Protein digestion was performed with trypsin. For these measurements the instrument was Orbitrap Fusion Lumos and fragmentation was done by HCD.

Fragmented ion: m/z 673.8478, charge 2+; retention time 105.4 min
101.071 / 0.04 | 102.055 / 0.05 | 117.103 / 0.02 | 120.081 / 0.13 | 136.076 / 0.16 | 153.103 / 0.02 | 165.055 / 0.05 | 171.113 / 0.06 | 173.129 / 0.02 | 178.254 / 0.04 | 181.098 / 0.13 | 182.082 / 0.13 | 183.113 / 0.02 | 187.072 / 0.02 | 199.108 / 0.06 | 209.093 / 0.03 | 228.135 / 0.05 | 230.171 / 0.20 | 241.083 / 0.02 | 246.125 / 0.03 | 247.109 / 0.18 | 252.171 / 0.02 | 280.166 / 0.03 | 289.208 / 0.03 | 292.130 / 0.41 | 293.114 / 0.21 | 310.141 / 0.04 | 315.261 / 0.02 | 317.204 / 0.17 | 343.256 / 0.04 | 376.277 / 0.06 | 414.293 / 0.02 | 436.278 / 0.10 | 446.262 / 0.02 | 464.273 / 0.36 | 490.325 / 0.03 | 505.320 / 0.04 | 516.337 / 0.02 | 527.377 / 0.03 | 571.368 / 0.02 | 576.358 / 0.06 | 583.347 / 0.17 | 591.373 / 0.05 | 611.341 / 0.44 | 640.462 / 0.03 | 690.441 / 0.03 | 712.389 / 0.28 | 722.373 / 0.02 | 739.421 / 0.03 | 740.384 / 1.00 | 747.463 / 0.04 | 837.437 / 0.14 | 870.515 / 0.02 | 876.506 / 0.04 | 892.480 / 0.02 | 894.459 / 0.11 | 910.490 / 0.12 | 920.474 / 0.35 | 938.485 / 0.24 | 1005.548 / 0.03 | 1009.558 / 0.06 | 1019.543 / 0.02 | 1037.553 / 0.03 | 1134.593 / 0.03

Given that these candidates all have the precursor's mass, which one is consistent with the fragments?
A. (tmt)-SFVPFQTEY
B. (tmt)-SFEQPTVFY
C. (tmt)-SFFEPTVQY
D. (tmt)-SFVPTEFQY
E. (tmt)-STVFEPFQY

Which one? C, (tmt)-SFFEPTVQY.

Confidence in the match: very strong, 99%
Peak identities: Q immonium (101.071), E immonium (102.055), F immonium (120.081), Y immonium (136.076), PT-CO internal (171.113), PT-H2O internal (181.098), y1 (182.082), PT internal (199.108), VQ internal (228.135), intact tag (230.171), a1 (289.208), y2-H2O (292.130), y2-NH3 (293.114), y2 (310.141), b1 (317.204), a2 (436.278), b2-H2O (446.262), b2 (464.273), a3 (583.347), b3 (611.341), a4 (712.389), b4-H2O (722.373), b4 (740.384), b5 (837.437), a6 (910.490), b6-H2O (920.474), b6 (938.485), a7 (1009.558), b7-H2O (1019.543), b7 (1037.553)